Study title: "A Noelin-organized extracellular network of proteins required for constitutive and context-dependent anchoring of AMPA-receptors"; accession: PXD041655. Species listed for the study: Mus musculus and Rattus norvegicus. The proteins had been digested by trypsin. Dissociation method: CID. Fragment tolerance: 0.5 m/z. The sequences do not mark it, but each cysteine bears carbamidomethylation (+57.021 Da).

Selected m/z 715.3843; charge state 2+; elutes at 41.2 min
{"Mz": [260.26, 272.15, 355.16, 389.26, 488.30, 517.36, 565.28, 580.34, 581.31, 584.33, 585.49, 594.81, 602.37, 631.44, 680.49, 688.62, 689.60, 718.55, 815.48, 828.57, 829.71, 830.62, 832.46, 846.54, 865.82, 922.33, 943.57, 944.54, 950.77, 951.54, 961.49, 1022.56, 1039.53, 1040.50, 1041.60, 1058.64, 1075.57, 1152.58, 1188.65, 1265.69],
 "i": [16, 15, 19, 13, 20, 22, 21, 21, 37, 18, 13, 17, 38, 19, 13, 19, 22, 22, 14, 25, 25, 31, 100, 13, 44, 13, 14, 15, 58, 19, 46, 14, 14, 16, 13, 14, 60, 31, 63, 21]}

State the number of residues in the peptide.
Length: 13 residues.

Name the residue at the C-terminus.
K, that is, lysine.

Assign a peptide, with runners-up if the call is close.
QLLNENSNSGIIK (prob. 0.99)

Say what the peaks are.
y8 = 832.46; y11 = 1188.65; y10 = 1075.57; y9 = 961.49; b5-NH3 = 581.31; b11-H2O = 1152.58; y7 = 718.55; y5 = 517.36; b5-H2O = 580.34; b12-H2O = 1265.69; b3 = 355.16; y6 = 631.44; y11^2 = 594.81; y2 = 260.26; b10-NH3 = 1040.50; y9-NH3 = 944.54; b10-H2O = 1039.53; y10-NH3 = 1058.64; y9-H2O = 943.57; y8-NH3 = 815.48; b10-NH3 M+1 = 1041.60